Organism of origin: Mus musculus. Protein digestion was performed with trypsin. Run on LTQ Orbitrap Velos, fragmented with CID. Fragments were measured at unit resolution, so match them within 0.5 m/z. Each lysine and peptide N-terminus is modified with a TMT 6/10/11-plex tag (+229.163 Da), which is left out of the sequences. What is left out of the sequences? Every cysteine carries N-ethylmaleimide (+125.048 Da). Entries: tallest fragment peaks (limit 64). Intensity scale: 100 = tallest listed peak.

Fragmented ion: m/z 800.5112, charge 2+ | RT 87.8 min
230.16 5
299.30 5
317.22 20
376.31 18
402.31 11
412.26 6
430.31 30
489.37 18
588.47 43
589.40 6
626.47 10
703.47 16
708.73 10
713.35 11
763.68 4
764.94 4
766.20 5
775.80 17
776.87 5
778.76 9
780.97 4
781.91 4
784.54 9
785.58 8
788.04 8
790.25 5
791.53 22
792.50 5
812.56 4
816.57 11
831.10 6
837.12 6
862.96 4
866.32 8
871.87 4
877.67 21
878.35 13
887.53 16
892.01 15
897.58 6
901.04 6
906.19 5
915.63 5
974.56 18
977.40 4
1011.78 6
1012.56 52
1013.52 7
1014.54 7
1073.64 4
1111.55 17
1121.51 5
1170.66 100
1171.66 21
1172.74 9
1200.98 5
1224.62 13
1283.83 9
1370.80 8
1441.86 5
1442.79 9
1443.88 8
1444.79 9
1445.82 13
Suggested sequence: SLPVSALDVLK [high, 99%]
Formula: C68[13C]8H132N14[15N]2O20
Precursor error: +4.1 ppm
From protein: 5-taurinomethyluridine-[tRNA] synthase subunit MTO1, mitochondrial (Mto1, Q923Z3)
Protein positions: 541-551
Protein's organism: Mus musculus
Observed mass: 1599.008 Da
Order taken from the database: none
Interpreted peaks:
  317.22 b1
  376.31 y1
  402.31 a2
  412.26 b2-H2O
  430.31 b2
  489.37 y2
  588.47 y3
  589.40 y3 M+1
  626.47 b4
  703.47 y4
  713.35 b5
  784.54 b6
  791.53 precursor-H2O^2
  816.57 y5
  887.53 y6
  897.58 b7
  974.56 y7
  1012.56 b8
  1013.52 b8 M+1
  1073.64 y8
  1111.55 b9
  1170.66 y9
  1171.66 y9 M+1
  1224.62 b10
  1283.83 y10